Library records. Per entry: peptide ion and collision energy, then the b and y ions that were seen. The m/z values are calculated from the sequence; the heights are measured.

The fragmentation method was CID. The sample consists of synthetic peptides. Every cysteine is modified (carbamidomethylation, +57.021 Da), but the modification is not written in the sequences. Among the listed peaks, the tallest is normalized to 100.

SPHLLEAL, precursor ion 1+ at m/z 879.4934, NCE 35
mass=748.40;height=47.0 = b7
mass=695.41;height=100.0 = y6
mass=677.36;height=34.0 = b6
mass=558.35;height=1.0 = y5
mass=548.32;height=12.0 = b5
mass=445.27;height=1.0 = y4
mass=435.24;height=6.0 = b4
mass=322.15;height=1.0 = b3

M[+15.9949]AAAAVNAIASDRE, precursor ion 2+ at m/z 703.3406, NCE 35
mass=1258.62;height=2.0 = b13
mass=1187.60;height=24.0 = y12
mass=1116.56;height=57.0 = y11
mass=1102.52;height=5.0 = b12
mass=1045.53;height=68.0 = y10
mass=987.49;height=8.0 = b11
mass=974.49;height=62.0 = y9
mass=900.46;height=39.0 = b10
mass=875.42;height=93.0 = y8
mass=829.42;height=47.0 = b9
mass=761.38;height=26.0 = y7
mass=716.34;height=17.0 = b8
mass=690.34;height=17.0 = y6
mass=645.30;height=10.0 = b7
mass=629.81;height=44.0 = b13++
mass=594.30;height=7.0 = y12++
mass=577.26;height=100.0 = y5
mass=558.79;height=10.0 = y11++
mass=531.26;height=38.0 = b6
mass=523.27;height=2.0 = y10++
mass=506.22;height=71.0 = y4
mass=487.75;height=2.0 = y9++
mass=432.19;height=23.0 = b5
mass=419.19;height=18.0 = y3
mass=361.15;height=19.0 = b4
mass=304.16;height=10.0 = y2
mass=290.12;height=21.0 = b3
mass=219.08;height=14.0 = b2

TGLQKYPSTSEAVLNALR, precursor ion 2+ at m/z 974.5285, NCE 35
mass=1773.94;height=2.0 = b17
mass=1548.84;height=4.0 = y14
mass=1475.77;height=1.0 = b14
mass=1420.74;height=36.0 = y13
mass=1362.69;height=2.0 = b13
mass=1257.68;height=100.0 = y12
mass=1192.58;height=2.0 = b11
mass=1160.63;height=3.0 = y11
mass=1073.59;height=3.0 = y10
mass=924.00;height=2.0 = y17++
mass=895.49;height=4.0 = y16++
mass=885.52;height=2.0 = y8
mass=875.46;height=1.0 = b8
mass=838.95;height=3.0 = y15++
mass=830.93;height=1.0 = b16++
mass=788.43;height=1.0 = b7
mass=774.92;height=6.0 = y14++
mass=756.47;height=5.0 = y7
mass=710.88;height=1.0 = y13++
mass=691.38;height=27.0 = b6
mass=685.44;height=1.0 = y6
mass=629.34;height=2.0 = y12++
mass=586.37;height=4.0 = y5
mass=528.31;height=5.0 = b5
mass=473.28;height=2.0 = y4
mass=400.22;height=4.0 = b4

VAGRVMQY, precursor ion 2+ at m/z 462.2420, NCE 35
mass=824.41;height=15.0 = y7
mass=753.37;height=60.0 = y6
mass=742.40;height=98.0 = b7
mass=696.35;height=3.0 = y5
mass=614.34;height=61.0 = b6
mass=540.25;height=5.0 = y4
mass=483.30;height=17.0 = b5
mass=441.18;height=35.0 = y3
mass=412.71;height=12.0 = y7++
mass=384.24;height=12.0 = b4
mass=377.19;height=3.0 = y6++
mass=371.71;height=100.0 = b7++
mass=348.68;height=9.0 = y5++
mass=310.14;height=20.0 = y2
mass=307.68;height=2.0 = b6++
mass=242.16;height=3.0 = b5++
mass=228.13;height=4.0 = b3
mass=182.08;height=54.0 = y1
mass=171.11;height=15.0 = b2

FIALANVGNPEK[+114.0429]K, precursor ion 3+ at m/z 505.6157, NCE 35
mass=786.45;height=3.0 = b8
mass=729.43;height=2.0 = b7
mass=684.87;height=1.0 = b12++
mass=684.39;height=2.0 = y12++
mass=630.36;height=2.0 = b6
mass=627.84;height=100.0 = y11++
mass=615.35;height=5.0 = y4
mass=592.33;height=4.0 = y10++
mass=535.78;height=5.0 = y9++
mass=445.28;height=1.0 = b4
mass=389.25;height=1.0 = y2
mass=365.20;height=2.0 = y5++
mass=332.20;height=2.0 = b3
mass=308.18;height=3.0 = y4++
mass=261.16;height=9.0 = b2

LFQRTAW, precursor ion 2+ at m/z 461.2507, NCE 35
mass=808.41;height=7.0 = y6
mass=717.40;height=82.0 = b6
mass=661.34;height=100.0 = y5
mass=646.37;height=7.0 = b5
mass=545.32;height=5.0 = b4
mass=533.28;height=16.0 = y4
mass=404.71;height=10.0 = y6++
mass=389.22;height=5.0 = b3
mass=377.18;height=2.0 = y3
mass=359.21;height=6.0 = b6++
mass=331.17;height=2.0 = y5++
mass=276.13;height=10.0 = y2
mass=261.16;height=31.0 = b2
mass=205.10;height=36.0 = y1

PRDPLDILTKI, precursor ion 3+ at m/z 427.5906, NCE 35
mass=1021.57;height=1.0 = b9
mass=807.44;height=11.0 = b7
mass=702.44;height=31.0 = y6
mass=694.35;height=39.0 = b6
mass=592.36;height=2.0 = y10++
mass=587.41;height=22.0 = y5
mass=579.32;height=20.0 = b5
mass=575.33;height=45.0 = b10++
mass=514.31;height=4.0 = y9++
mass=511.29;height=7.0 = b9++
mass=474.33;height=100.0 = y4
mass=466.24;height=9.0 = b4
mass=460.76;height=21.0 = b8++
mass=456.79;height=6.0 = y8++
mass=408.27;height=1.0 = y7++
mass=404.22;height=65.0 = b7++
mass=369.19;height=10.0 = b3
mass=361.24;height=57.0 = y3
mass=351.72;height=13.0 = y6++
mass=347.68;height=73.0 = b6++
mass=294.21;height=24.0 = y5++
mass=290.17;height=28.0 = b5++
mass=260.20;height=8.0 = y2
mass=254.16;height=3.0 = b2
mass=237.67;height=8.0 = y4++
mass=233.62;height=5.0 = b4++
mass=185.10;height=4.0 = b3++
mass=132.10;height=7.0 = y1

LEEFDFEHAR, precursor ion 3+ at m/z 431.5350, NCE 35
mass=774.35;height=2.0 = y6
mass=659.33;height=2.0 = y5
mass=634.27;height=2.0 = b5
mass=590.26;height=16.0 = y9++
mass=525.74;height=100.0 = y8++
mass=512.26;height=2.0 = y4
mass=461.21;height=14.0 = y7++
mass=387.68;height=3.0 = y6++
mass=383.21;height=3.0 = y3
mass=372.18;height=2.0 = b3
mass=330.17;height=5.0 = y5++
mass=246.16;height=1.0 = y2
mass=243.13;height=14.0 = b2
mass=175.12;height=1.0 = y1

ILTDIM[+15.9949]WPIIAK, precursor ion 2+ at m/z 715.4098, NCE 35
mass=1316.73;height=1.0 = y11
mass=1283.71;height=16.0 = b11
mass=1212.67;height=43.0 = b10
mass=1203.64;height=70.0 = y10
mass=1102.60;height=25.0 = y9
mass=1099.59;height=13.0 = b9
mass=987.57;height=21.0 = y8
mass=986.50;height=7.0 = b8
mass=889.45;height=23.0 = b7
mass=874.49;height=65.0 = y7
mass=727.45;height=49.0 = y6
mass=703.37;height=19.0 = b6
mass=658.87;height=19.0 = y11++
mass=602.33;height=100.0 = y10++
mass=556.33;height=16.0 = b5
mass=551.80;height=1.0 = y9++
mass=541.37;height=43.0 = y5
mass=494.29;height=10.0 = y8++
mass=444.32;height=5.0 = y4
mass=443.25;height=15.0 = b4
mass=331.23;height=11.0 = y3
mass=328.22;height=5.0 = b3
mass=227.18;height=9.0 = b2
mass=218.15;height=10.0 = y2

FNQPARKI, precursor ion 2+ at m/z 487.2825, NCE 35
mass=842.46;height=4.0 = b7
mass=826.49;height=12.0 = y7
mass=714.37;height=11.0 = b6
mass=712.45;height=19.0 = y6
mass=584.39;height=100.0 = y5
mass=558.27;height=2.0 = b5
mass=421.74;height=32.0 = b7++
mass=416.30;height=5.0 = y3
mass=413.75;height=21.0 = y7++
mass=390.18;height=20.0 = b3
mass=357.69;height=4.0 = b6++
mass=356.73;height=6.0 = y6++
mass=262.12;height=22.0 = b2
mass=260.20;height=7.0 = y2

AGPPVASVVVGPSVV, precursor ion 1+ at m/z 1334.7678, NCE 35
mass=1217.69;height=70.0 = b14
mass=1206.71;height=37.0 = y13
mass=1118.62;height=7.0 = b13
mass=1109.66;height=1.0 = y12
mass=1031.59;height=3.0 = b12
mass=934.54;height=56.0 = b11
mass=913.54;height=2.0 = y10
mass=877.51;height=100.0 = b10
mass=842.50;height=3.0 = y9
mass=778.45;height=47.0 = b9
mass=755.47;height=2.0 = y8
mass=679.38;height=13.0 = b8
mass=656.40;height=10.0 = y7
mass=580.31;height=2.0 = b7
mass=557.33;height=5.0 = y6
mass=493.28;height=9.0 = b6
mass=458.26;height=2.0 = y5
mass=422.24;height=9.0 = b5

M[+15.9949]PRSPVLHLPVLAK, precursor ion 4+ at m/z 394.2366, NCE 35
mass=797.43;height=7.7 = b7
mass=678.89;height=9.0 = b12++
mass=640.44;height=3.8 = y6
mass=622.35;height=9.0 = b11++
mass=587.37;height=2.6 = y11++
mass=572.82;height=3.8 = b10++
mass=543.86;height=9.0 = y10++
mass=527.36;height=62.8 = y5
mass=524.29;height=24.4 = b9++
mass=495.33;height=9.0 = y9++
mass=488.23;height=5.1 = b4
mass=476.61;height=65.4 = b13+++
mass=467.75;height=100.0 = b8++
mass=452.93;height=1.3 = b12+++
mass=445.79;height=43.6 = y8++
mass=443.95;height=3.8 = y12+++
mass=430.30;height=6.4 = y4
mass=399.22;height=1.3 = b7++
mass=382.21;height=3.8 = b10+++
mass=362.91;height=15.4 = y10+++
mass=349.86;height=30.8 = b9+++
mass=342.68;height=2.6 = b6++
mass=331.23;height=21.8 = y3
mass=330.56;height=2.6 = y9+++
mass=320.72;height=11.5 = y6++
mass=312.17;height=10.3 = b8+++
mass=297.53;height=1.3 = y8+++
mass=293.14;height=3.8 = b5++
mass=264.18;height=74.4 = y5++
mass=245.10;height=2.6 = b2
mass=218.15;height=5.1 = y2
mass=215.65;height=1.3 = y4++
mass=201.10;height=3.8 = b3++
mass=166.12;height=1.3 = y3++
mass=147.11;height=3.8 = y1

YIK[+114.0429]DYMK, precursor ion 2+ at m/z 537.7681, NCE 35
mass=928.42;height=10.0 = b6
mass=911.47;height=3.0 = y6
mass=798.38;height=100.0 = y5
mass=797.38;height=3.0 = b5
mass=634.32;height=8.0 = b4
mass=556.24;height=14.0 = y4
mass=519.29;height=11.0 = b3
mass=464.72;height=1.0 = b6++
mass=456.24;height=9.0 = y6++
mass=441.22;height=13.0 = y3
mass=399.69;height=4.0 = y5++
mass=278.15;height=4.0 = y2
mass=277.15;height=15.0 = b2

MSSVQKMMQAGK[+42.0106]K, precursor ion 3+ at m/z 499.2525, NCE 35
mass=923.41;height=2.0 = b8
mass=792.37;height=2.0 = b7
mass=704.38;height=3.0 = y6
mass=682.85;height=100.0 = y12++
mass=675.32;height=3.0 = b12++
mass=661.33;height=2.0 = b6
mass=639.34;height=74.0 = y11++
mass=595.82;height=10.0 = y10++
mass=590.27;height=1.0 = b11++
mass=573.34;height=8.0 = y5
mass=561.76;height=3.0 = b10++
mass=546.29;height=25.0 = y9++
mass=533.24;height=2.0 = b5
mass=526.24;height=4.0 = b9++
mass=482.26;height=9.0 = y8++
mass=462.21;height=4.0 = b8++
mass=445.28;height=14.0 = y4
mass=418.21;height=2.0 = y7++
mass=405.18;height=2.0 = b4
mass=396.69;height=1.0 = b7++
mass=374.24;height=8.0 = y3
mass=352.69;height=2.0 = y6++
mass=306.11;height=1.0 = b3
mass=287.17;height=1.0 = y5++
mass=219.08;height=10.0 = b2